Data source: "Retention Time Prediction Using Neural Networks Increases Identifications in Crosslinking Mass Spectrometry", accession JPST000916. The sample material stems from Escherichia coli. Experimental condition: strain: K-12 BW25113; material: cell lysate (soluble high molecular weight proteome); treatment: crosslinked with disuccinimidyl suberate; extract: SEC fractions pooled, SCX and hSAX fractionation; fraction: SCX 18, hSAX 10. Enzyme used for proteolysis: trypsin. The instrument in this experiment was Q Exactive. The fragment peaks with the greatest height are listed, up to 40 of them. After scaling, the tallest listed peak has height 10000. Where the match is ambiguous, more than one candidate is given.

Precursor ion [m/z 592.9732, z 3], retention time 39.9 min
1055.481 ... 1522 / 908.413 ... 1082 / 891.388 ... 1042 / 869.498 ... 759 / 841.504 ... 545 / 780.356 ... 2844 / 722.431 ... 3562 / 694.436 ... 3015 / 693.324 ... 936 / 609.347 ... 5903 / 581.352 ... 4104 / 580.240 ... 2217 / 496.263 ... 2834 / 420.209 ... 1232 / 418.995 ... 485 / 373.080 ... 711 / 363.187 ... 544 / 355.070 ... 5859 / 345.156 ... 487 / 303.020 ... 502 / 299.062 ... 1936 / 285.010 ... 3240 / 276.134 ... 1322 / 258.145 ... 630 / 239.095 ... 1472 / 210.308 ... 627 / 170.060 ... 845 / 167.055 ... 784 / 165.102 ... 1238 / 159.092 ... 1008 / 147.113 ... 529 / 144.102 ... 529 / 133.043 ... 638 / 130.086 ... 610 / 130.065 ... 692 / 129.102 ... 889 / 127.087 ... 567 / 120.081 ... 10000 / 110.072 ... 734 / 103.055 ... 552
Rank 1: RGAPGGLIFQSIC(+57.02)GSEK
Assignment confidence: very high, 99%
Modifications: carbamidomethylation on C13 | Formula: C76H125N23O24S | Calculated mass: 1775.8989 Da | Explained intensity: 68% | Taxon: Escherichia coli | Observed mass: 1775.898 Da | Stretches of unproven order: R1-G6, S15-E16
Identified fragments:
120.081 → imm(F)
129.102 → y1-H2O
130.086 → y1-NH3
133.043 → imm(C(cam))
147.113 → y1
258.145 → y2-H2O
276.134 → int FQ
363.187 → y3
420.209 → y4
496.263 → b6
580.240 → y5
581.352 → a7
609.347 → b7
693.324 → y6
694.436 → a8
722.431 → b8
780.356 → y7
841.504 → a9
869.498 → b9
891.388 → y8-NH3
908.413 → y8
1055.481 → y9